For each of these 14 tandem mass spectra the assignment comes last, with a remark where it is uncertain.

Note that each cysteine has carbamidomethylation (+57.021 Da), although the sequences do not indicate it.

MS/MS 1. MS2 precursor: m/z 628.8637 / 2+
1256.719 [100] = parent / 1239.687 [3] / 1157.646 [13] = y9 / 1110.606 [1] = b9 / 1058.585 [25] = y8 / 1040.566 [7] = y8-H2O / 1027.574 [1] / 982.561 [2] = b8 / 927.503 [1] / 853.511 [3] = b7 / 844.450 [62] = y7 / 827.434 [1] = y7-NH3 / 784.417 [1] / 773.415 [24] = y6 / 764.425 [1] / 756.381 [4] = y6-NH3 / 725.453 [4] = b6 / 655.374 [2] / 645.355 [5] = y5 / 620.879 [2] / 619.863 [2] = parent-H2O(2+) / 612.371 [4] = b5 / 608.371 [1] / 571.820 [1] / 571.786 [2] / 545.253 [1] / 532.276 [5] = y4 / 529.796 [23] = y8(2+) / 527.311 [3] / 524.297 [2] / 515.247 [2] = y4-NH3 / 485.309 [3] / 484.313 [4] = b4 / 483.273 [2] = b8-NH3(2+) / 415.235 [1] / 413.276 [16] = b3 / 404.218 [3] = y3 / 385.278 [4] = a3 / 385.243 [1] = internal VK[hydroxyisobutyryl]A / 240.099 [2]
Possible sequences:
- VVK[hydroxyisobutyryl]AQIQEQK, 90%
Modifications: hydroxyisobutyrylation on K3 | Formula: C55H97N15O18 | Precursor mass error: -0.6 ppm | Share of listed intensity explained: 92% | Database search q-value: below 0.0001

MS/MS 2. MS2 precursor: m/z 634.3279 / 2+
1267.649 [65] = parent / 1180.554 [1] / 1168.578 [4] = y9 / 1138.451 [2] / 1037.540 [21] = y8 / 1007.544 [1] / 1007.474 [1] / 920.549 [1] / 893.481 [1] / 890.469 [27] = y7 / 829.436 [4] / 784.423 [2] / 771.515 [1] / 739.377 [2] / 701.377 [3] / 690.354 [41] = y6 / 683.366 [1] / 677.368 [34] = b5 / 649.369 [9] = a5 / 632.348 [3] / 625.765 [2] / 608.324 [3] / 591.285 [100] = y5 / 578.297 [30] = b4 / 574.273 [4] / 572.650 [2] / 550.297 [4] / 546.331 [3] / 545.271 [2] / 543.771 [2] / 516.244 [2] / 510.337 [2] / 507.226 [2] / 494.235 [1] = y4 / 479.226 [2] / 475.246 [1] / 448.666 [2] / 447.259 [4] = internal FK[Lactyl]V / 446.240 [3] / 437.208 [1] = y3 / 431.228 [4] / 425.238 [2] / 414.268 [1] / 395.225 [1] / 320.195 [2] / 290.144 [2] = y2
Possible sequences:
- VMFK[Lactyl]VPGFDR, 90%
Modifications: lactylation on K4 | Formula: C59H90N14O15S | Precursor mass error: -1.4 ppm | Share of listed intensity explained: 84% | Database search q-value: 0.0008 | Species: Mus musculus

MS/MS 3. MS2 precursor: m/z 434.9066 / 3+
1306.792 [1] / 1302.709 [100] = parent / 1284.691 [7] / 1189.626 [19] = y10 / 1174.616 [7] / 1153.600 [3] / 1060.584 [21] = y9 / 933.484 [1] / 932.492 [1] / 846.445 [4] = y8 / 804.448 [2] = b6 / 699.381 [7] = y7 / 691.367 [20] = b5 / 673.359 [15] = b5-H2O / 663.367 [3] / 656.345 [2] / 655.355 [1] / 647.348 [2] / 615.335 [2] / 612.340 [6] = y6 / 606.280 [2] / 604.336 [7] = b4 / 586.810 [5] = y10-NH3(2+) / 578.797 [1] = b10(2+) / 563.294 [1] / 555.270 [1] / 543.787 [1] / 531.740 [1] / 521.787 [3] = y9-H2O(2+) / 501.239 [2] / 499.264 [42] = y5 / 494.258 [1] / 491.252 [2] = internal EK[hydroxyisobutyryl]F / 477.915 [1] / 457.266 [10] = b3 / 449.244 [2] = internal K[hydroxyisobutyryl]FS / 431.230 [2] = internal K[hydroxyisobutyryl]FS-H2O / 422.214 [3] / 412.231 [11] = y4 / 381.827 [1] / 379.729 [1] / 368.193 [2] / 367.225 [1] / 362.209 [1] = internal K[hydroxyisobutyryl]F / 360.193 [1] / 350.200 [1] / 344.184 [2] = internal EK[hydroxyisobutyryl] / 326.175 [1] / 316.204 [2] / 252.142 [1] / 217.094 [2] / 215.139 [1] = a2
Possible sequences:
- LEK[hydroxyisobutyryl]FSISAHGK, 70%

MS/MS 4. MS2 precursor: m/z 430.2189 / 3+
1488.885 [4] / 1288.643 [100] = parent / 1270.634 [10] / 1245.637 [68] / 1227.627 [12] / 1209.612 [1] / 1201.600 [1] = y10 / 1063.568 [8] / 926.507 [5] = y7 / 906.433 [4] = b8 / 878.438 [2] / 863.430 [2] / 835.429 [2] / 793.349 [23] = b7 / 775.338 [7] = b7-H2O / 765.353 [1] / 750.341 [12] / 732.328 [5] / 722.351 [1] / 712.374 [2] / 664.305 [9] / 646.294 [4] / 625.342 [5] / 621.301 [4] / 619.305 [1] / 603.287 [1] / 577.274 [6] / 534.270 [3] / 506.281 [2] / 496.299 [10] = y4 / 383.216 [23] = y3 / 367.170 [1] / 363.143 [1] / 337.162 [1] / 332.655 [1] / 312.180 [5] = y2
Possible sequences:
- SSSTTEK[Lactyl]IAHR, 85%
Modifications: lactylation on K7 | Formula: C52H89N17O21 | Precursor mass error: -5.4 ppm | Share of listed intensity explained: 51% | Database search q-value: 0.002

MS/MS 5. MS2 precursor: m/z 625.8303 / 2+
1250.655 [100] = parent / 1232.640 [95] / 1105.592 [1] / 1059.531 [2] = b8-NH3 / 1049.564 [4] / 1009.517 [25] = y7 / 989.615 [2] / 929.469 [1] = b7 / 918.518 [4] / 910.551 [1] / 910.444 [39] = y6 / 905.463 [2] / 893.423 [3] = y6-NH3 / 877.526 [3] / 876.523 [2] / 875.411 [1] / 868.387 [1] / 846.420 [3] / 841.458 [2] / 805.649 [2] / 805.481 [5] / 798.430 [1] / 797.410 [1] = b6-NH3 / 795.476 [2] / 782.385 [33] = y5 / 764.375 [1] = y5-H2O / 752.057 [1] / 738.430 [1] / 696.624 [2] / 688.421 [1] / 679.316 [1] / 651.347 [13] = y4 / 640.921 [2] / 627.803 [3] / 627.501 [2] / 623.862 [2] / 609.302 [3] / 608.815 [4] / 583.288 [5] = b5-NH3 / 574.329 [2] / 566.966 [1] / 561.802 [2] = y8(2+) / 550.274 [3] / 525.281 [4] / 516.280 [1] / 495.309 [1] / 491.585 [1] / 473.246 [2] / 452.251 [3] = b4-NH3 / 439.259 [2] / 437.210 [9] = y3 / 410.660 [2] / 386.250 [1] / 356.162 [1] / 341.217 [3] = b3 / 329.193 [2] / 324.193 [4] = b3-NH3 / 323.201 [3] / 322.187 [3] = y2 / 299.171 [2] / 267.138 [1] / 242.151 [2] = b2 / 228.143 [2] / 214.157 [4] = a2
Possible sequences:
- QLVQMK[hydroxyisobutyryl]DFR, 90%
Modifications: hydroxyisobutyrylation on K6 | Formula: C55H91N15O16S | Precursor mass error: -2.3 ppm | Share of listed intensity explained: 58% | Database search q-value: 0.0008 | Species: Mus musculus

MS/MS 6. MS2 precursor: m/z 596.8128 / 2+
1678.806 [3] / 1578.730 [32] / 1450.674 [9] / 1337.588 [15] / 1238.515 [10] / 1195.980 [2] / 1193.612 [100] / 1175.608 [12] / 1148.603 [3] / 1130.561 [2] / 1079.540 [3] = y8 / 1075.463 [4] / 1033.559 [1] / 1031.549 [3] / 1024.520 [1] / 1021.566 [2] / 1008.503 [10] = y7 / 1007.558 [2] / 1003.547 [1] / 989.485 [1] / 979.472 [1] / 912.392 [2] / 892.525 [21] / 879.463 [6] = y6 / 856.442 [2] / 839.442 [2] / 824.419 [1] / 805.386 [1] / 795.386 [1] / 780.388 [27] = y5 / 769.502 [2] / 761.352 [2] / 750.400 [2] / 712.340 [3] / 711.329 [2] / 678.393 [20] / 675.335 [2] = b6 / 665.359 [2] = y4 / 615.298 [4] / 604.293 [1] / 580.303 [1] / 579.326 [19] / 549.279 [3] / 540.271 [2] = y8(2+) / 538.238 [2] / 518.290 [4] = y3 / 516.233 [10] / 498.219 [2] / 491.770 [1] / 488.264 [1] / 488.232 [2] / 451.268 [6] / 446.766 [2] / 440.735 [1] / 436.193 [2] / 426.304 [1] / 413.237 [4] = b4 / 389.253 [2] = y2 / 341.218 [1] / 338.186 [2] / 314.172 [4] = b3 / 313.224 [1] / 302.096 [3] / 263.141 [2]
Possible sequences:
- IAEVDFEK[hydroxyisobutyryl]R, 90%
Modifications: hydroxyisobutyrylation on K8 | Formula: C53H85N13O18 | Precursor mass error: -2.1 ppm | Share of listed intensity explained: 16% | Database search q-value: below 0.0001 | Species: Mus musculus

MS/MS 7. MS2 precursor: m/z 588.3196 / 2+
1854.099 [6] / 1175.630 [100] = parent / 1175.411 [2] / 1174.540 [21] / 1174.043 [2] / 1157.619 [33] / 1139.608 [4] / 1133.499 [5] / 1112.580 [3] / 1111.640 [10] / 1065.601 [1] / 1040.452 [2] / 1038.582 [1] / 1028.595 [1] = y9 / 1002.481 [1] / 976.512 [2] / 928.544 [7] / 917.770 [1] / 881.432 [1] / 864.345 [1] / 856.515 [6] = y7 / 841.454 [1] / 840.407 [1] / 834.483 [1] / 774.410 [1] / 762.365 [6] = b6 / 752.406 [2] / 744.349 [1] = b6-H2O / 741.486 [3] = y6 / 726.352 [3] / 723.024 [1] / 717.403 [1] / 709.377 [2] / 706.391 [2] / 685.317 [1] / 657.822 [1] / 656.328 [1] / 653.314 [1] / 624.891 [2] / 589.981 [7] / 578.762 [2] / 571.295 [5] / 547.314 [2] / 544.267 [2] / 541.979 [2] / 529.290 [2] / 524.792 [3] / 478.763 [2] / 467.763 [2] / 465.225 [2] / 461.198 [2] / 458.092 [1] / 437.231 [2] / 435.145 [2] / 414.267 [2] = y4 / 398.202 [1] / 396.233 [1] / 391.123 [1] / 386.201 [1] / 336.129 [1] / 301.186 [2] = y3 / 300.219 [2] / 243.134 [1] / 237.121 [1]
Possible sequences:
- M[Oxidation]TADK[hydroxyisobutyryl]LIGPK, 40%

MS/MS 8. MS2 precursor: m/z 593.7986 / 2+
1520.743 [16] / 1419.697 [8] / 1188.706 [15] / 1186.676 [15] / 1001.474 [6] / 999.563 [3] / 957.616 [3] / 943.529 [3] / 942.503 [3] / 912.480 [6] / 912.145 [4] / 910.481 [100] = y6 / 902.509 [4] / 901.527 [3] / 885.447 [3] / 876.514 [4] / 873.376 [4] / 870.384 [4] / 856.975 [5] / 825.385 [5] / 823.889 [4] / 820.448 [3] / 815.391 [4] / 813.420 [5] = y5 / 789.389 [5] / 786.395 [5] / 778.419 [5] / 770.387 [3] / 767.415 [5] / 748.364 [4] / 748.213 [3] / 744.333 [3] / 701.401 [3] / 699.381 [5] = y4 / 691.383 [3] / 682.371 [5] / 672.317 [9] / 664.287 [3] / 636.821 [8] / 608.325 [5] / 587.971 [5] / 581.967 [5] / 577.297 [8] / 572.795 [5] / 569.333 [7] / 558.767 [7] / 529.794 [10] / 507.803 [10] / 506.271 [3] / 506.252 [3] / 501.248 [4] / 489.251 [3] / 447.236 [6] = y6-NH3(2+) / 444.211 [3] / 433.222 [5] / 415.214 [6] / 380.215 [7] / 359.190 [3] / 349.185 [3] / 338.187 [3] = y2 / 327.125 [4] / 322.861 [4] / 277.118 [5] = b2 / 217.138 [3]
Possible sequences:
- EFPNFK[hydroxyisobutyryl]YR, 90%
Modifications: hydroxyisobutyrylation on K6 | Formula: C57H79N13O15 | Precursor mass error: +0.7 ppm | Share of listed intensity explained: 29% | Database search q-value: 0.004 | Species: Mus musculus

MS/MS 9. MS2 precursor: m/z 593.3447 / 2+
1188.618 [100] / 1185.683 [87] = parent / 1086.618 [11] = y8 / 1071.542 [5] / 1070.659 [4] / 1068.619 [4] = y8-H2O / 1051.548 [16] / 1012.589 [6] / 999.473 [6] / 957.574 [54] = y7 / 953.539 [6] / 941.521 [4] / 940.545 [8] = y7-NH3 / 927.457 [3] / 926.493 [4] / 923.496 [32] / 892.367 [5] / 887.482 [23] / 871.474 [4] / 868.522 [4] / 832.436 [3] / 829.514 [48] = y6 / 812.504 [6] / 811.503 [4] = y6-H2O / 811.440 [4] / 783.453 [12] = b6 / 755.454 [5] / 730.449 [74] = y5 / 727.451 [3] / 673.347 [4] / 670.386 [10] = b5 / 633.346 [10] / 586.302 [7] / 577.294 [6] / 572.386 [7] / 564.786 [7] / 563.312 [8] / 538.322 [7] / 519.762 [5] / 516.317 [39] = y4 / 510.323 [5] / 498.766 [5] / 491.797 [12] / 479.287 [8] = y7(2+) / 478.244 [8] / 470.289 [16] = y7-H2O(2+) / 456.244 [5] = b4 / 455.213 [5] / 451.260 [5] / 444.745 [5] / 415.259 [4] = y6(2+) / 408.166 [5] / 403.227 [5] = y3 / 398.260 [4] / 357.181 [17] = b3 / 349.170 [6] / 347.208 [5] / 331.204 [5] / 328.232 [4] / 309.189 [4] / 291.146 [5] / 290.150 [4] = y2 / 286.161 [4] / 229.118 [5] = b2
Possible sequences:
- VEQVK[hydroxyisobutyryl]LLDR, 90%
Modifications: hydroxyisobutyrylation on K5 | Formula: C52H92N14O17 | Precursor mass error: -1.4 ppm | Share of listed intensity explained: 51% | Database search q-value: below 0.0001 | Species: Mus musculus

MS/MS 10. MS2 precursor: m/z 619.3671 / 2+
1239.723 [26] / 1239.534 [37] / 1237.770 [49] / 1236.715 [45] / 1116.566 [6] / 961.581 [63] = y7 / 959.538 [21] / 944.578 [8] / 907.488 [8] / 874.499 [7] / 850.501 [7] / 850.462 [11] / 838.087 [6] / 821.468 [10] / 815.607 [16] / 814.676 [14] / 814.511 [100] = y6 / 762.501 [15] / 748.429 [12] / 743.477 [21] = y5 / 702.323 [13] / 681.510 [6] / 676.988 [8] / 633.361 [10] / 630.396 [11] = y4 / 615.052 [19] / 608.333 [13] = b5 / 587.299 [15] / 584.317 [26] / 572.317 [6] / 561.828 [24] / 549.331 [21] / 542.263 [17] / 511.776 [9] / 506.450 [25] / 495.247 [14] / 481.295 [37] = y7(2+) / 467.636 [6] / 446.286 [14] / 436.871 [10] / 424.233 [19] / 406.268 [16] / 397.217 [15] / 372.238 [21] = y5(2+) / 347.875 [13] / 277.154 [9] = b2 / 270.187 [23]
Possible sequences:
- YLFALQLK[hydroxyisobutyryl]R, 80%

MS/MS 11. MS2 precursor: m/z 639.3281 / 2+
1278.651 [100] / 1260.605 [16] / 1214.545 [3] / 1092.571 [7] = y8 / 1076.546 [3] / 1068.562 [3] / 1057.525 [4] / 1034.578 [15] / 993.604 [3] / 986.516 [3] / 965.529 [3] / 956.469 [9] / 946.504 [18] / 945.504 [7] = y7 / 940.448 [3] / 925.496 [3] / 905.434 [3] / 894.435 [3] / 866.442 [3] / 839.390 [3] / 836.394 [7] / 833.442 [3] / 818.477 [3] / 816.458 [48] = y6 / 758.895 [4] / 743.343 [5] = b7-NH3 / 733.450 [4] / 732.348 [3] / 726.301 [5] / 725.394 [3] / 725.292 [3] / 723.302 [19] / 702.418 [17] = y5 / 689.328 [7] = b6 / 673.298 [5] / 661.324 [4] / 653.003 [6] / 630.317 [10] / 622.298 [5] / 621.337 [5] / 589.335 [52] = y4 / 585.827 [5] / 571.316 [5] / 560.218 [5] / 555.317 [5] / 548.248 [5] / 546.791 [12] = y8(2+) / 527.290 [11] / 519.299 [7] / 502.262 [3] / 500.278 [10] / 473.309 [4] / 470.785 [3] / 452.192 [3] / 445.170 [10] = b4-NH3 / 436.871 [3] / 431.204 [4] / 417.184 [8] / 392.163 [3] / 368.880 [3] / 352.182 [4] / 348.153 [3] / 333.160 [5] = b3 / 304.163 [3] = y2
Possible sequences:
- ANFENLAK[hydroxyisobutyryl]ER, 90%
Modifications: hydroxyisobutyrylation on K8 | Formula: C55H88N16O19 | Precursor mass error: +0.4 ppm | Share of listed intensity explained: 31% | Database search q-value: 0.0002 | Species: Mus musculus

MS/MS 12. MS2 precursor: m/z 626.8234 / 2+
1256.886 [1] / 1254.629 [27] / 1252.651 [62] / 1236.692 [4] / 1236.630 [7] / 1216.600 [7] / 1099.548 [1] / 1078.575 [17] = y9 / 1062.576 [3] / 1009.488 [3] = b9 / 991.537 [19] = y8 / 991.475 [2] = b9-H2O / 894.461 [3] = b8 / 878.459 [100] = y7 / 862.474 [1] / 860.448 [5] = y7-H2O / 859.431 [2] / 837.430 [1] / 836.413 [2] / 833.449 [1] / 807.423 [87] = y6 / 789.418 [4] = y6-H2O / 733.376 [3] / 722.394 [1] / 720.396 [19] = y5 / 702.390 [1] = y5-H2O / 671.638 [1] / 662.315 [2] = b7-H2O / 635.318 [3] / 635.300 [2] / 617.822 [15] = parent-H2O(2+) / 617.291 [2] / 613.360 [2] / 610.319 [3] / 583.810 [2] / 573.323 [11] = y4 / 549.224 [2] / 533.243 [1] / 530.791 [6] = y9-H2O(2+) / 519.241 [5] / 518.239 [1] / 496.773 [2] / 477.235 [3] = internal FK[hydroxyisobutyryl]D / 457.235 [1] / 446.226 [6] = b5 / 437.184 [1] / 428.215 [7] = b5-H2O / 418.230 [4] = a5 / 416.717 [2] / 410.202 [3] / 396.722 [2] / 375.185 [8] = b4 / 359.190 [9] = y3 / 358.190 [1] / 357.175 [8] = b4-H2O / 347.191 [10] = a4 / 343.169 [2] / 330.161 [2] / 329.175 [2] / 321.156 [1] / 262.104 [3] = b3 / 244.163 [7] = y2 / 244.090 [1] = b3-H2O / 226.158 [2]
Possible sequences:
- SSSIASFK[hydroxyisobutyryl]DPK, 90%
Modifications: hydroxyisobutyrylation on K8 | Formula: C55H89N13O20 | Precursor mass error: -1.9 ppm | Share of listed intensity explained: 68% | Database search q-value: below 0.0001 | Species: Mus musculus

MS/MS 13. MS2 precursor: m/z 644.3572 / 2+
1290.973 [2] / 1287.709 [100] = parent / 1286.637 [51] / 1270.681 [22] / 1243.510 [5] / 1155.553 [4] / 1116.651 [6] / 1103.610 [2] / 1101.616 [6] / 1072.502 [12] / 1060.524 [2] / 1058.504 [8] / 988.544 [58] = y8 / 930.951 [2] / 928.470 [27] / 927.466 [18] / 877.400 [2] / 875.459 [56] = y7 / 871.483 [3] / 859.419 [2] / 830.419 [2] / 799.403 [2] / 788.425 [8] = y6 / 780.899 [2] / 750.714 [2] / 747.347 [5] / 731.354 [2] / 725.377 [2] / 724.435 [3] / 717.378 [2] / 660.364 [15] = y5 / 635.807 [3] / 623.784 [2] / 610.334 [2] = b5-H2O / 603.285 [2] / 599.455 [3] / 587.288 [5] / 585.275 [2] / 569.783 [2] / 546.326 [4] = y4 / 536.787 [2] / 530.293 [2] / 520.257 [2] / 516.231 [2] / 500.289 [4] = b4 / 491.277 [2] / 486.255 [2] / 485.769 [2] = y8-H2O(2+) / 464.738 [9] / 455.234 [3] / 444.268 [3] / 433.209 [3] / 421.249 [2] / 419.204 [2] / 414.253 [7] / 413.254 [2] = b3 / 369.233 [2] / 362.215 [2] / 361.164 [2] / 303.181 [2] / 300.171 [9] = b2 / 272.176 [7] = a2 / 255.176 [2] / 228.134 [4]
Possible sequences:
- WLISQNK[hydroxyisobutyryl]NAK, 70%
- WLISQNKNAK[hydroxyisobutyryl], 20%
Species: Mus musculus

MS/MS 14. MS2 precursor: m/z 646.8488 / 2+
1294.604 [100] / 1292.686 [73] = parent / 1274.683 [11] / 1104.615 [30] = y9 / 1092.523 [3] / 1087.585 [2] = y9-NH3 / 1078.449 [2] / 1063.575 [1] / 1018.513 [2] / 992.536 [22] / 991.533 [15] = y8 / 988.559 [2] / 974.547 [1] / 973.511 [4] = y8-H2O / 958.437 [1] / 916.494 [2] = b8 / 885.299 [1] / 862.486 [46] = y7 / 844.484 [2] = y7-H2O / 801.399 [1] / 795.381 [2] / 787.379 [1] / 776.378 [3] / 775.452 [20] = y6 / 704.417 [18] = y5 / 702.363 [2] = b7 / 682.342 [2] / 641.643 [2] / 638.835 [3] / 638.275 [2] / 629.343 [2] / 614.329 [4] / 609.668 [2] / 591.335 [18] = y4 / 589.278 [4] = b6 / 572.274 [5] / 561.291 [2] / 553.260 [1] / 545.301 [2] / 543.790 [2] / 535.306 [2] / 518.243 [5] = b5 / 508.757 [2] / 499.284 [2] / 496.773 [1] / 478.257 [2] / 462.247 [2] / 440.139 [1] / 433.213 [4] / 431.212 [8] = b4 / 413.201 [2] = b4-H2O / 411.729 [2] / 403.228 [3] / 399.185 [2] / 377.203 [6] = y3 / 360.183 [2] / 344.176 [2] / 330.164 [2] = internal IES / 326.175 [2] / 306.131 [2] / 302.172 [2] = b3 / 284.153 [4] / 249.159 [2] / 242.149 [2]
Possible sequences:
- STIESALK[hydroxyisobutyryl]TEK, 90%
Modifications: hydroxyisobutyrylation on K8 | Formula: C55H97N13O22 | Precursor mass error: -3.1 ppm | Share of listed intensity explained: 54% | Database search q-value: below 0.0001 | Species: Mus musculus

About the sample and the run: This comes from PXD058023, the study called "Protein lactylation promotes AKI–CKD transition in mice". The sample was sourced from Mus musculus. The digest was prepared with trypsin. Spectrometer: timsTOF Pro. Charge deconvolution was applied to those fragments whose charge was readable.